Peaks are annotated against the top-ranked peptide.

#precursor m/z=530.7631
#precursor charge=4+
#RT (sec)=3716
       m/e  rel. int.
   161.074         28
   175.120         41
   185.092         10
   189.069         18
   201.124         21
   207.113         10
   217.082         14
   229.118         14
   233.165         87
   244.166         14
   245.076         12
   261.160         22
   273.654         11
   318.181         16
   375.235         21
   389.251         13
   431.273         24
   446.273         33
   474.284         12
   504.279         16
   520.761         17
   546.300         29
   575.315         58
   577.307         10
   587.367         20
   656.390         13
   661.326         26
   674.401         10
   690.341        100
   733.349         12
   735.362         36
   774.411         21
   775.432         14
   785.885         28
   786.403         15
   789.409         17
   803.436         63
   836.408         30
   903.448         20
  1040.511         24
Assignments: 175.120 is y1, 431.273 is y3, 546.300 is y4, 273.654 is y4^2+, 661.326 is y5, 774.411 is y6, 903.448 is y7, 1040.511 is y8, 520.761 is y8^2+, 577.307 is y9^2+, 735.362 is y12^2+, 785.885 is y13^2+, 836.408 is y14^2+, 261.160 is b2, 318.181 is b3, 233.165 is a2, 161.074 is GM-CO internal, 189.069 is GM internal, 201.124 is LN(deam)-CO internal, 229.118 is LN(deam) internal
Ranked matches:
  FLGMTTGC(cam)VLHELN(deam)DKQR, 0.99
Chemical formula: C90H146N26O29S2 | Theoretical neutral mass: 2119.0190 Da | Share of listed intensity explained: 52% | Bonds covered: 13 of 17 | Source protein: Protein translocase subunit SecA (secA, Q1D1H8) | Residues: 149-166 | Protein's organism: Myxococcus xanthus | Residues whose order the peaks leave open: F1-L2, G7-V9, K16-Q17

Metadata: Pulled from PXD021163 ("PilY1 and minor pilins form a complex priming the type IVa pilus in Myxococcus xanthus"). The sample was sourced from Myxococcus xanthus DK 1622. Recorded for this sample: strain: DK1622 derivative. For digestion, trypsin was used. The instrument in this experiment was Q Exactive.